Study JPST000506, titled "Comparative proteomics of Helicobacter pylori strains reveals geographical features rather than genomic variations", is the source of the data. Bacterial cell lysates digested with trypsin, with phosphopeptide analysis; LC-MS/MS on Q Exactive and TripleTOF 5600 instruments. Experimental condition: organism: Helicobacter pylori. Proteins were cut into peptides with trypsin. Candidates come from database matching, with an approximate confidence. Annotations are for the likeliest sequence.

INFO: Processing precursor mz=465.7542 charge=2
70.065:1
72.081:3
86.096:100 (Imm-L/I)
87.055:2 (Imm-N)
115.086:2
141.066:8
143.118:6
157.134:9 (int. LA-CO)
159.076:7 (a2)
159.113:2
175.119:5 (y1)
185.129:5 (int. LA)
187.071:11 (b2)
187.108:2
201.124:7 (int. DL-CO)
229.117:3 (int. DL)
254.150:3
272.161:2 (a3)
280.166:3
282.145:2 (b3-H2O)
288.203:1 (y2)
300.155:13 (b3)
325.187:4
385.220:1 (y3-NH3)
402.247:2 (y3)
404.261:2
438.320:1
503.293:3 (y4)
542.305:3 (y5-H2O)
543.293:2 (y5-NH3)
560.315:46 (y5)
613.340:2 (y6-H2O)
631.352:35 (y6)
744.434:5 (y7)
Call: ADLAGTNIR (confidence 0.99)
Elemental formula: C38H67N13O14
Matched intensity: 88%
Precursor neutral mass: 929.494 Da